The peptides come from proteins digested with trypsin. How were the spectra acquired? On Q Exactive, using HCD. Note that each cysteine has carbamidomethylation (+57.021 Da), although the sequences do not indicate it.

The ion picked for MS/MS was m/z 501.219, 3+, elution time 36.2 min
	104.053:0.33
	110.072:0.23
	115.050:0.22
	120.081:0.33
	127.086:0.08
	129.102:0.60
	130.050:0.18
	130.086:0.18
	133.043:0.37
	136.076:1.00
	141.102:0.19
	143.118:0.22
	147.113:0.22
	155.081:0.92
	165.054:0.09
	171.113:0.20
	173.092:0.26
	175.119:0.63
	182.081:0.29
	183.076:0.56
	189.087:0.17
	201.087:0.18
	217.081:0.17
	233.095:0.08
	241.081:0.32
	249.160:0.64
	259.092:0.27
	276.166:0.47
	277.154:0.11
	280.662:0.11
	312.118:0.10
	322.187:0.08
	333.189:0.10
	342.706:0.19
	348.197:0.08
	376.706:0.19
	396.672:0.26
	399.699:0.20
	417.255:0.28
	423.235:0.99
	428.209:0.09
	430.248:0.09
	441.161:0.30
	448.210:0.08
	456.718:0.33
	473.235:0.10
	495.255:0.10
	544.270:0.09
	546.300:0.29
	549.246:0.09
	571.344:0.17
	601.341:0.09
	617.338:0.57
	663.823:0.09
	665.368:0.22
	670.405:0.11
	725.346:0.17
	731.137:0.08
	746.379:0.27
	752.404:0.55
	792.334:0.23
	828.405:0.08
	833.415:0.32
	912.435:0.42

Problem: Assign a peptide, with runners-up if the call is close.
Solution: EAEEMCSK[+114.0429]FTR
ID confidence: firm, 99%

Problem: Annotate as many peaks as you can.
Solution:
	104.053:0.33 Imm-M
	110.072:0.23 none
	115.050:0.22 none
	120.081:0.33 Imm-F
	127.086:0.08 none
	129.102:0.60 none
	130.050:0.18 none
	130.086:0.18 none
	133.043:0.37 Imm-C(cam)
	136.076:1.00 none
	141.102:0.19 none
	143.118:0.22 none
	147.113:0.22 none
	155.081:0.92 none
	165.054:0.09 none
	171.113:0.20 none
	173.092:0.26 a2
	175.119:0.63 y1
	182.081:0.29 none
	183.076:0.56 b2-18
	189.087:0.17 none
	201.087:0.18 b2
	217.081:0.17 none
	233.095:0.08 none
	241.081:0.32 none
	249.160:0.64 none
	259.092:0.27 none
	276.166:0.47 y2
	277.154:0.11 none
	280.662:0.11 none
	312.118:0.10 b3-18
	322.187:0.08 none
	333.189:0.10 y4(2+)
	342.706:0.19 none
	348.197:0.08 none
	376.706:0.19 y5(2+)
	396.672:0.26 none
	399.699:0.20 none
	417.255:0.28 none
	423.235:0.99 y3
	428.209:0.09 none
	430.248:0.09 none
	441.161:0.30 b4-18
	448.210:0.08 y6-17(2+)
	456.718:0.33 y6(2+)
	473.235:0.10 none
	495.255:0.10 none
	544.270:0.09 none
	546.300:0.29 none
	549.246:0.09 none
	571.344:0.17 none
	601.341:0.09 none
	617.338:0.57 none
	663.823:0.09 none
	665.368:0.22 y4
	670.405:0.11 none
	725.346:0.17 none
	731.137:0.08 none
	746.379:0.27 none
	752.404:0.55 y5
	792.334:0.23 none
	828.405:0.08 none
	833.415:0.32 none
	912.435:0.42 y6

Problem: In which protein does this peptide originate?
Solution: N-alpha-acetyltransferase 15, NatA auxiliary subunit (Naa15, Q80UM3), residues 460 to 470.

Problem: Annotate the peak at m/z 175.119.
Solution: The identity of the m/z 175.119 peak is y1: the last residue (R), charge 1+.